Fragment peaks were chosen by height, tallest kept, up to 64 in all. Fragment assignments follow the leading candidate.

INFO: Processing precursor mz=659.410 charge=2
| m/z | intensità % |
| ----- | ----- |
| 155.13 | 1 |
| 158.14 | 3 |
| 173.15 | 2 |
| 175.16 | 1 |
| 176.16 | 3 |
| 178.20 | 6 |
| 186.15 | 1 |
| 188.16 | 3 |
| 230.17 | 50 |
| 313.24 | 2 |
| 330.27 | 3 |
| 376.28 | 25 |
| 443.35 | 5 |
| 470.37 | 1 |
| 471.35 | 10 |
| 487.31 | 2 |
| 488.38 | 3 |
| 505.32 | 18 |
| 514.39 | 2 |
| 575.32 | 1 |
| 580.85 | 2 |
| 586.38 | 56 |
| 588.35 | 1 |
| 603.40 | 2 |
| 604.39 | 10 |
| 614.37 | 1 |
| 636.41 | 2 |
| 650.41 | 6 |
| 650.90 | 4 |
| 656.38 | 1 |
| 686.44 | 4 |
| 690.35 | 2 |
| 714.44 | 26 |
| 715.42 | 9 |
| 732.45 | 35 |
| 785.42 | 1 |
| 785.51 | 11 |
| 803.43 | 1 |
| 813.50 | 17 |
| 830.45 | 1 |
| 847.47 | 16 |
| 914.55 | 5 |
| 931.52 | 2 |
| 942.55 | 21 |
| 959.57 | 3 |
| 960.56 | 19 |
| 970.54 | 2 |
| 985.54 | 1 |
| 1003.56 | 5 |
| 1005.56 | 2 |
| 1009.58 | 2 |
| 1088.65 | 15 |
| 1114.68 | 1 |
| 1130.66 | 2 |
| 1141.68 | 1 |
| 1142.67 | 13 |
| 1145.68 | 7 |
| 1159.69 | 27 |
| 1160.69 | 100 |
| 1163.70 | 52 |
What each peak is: y1+ +K[+229.1629] = 376.28 | y2+ +E = 505.32 | y3+ +V = 604.39 | y4+ +Q = 732.45 | y5+ +D = 847.47 | y6+ +L = 960.56 | b2+ +[+229.1629]-KL = 471.35 | b3+ +D = 586.38 | b4+ +Q = 714.44 | b5+ +V = 813.50 | b6+ +E = 942.55 | y2-H2O+ = 487.31 | y4-NH3+ = 715.42 | y5-NH3+ = 830.45 | a1+ = 330.27 | a2+ = 443.35 | a4+ = 686.44 | a5+ = 785.51 | a6+ = 914.55 | parent-H2O++ = 650.41 | parent-NH3++ = 650.90 | cleaved tag = 230.17
Potential peptides:
1. [+229.1629]-KLDQVEK[+229.1629] | 60%
2. K[+229.1629]LDQVEK[+229.1629] | 35%
Same sequence; the site is what is uncertain.
Protein: ATP synthase peripheral stalk subunit OSCP, mitochondrial (Atp5po, Q9DB20)
Protein positions: 54-60
Protein's organism: Mus musculus

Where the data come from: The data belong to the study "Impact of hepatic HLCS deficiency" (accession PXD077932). Species: Mus musculus. The peptides come from proteins digested with trypsin. Measured on Orbitrap Fusion Lumos (HCD).